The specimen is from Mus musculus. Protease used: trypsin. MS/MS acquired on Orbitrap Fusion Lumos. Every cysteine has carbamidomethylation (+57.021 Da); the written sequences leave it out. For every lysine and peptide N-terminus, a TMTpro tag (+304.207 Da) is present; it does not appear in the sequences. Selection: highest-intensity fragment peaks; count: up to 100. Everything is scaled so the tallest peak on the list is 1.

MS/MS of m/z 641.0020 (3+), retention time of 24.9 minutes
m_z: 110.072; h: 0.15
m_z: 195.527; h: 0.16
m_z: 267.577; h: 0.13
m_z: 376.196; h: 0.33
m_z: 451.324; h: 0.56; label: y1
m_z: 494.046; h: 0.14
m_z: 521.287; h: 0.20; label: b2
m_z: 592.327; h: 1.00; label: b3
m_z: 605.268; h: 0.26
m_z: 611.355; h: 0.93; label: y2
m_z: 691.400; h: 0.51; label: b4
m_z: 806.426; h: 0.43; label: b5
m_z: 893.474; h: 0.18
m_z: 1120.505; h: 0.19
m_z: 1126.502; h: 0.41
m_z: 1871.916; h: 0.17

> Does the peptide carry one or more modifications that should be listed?
Negative.

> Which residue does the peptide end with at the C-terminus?
Lysine (K)

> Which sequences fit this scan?
ESAVDSSSSGVCK [almost certain, 99%]

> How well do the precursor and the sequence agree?
The calculated m/z comes out at 640.9991, for an error of +4.5 ppm.

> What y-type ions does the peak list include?
y1 and y2.

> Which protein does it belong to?
La-related protein 7 (Larp7, Q05CL8), residues 232 to 244; number of other genes with the same peptide: 1.

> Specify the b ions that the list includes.
b2, b3, b4 and b5.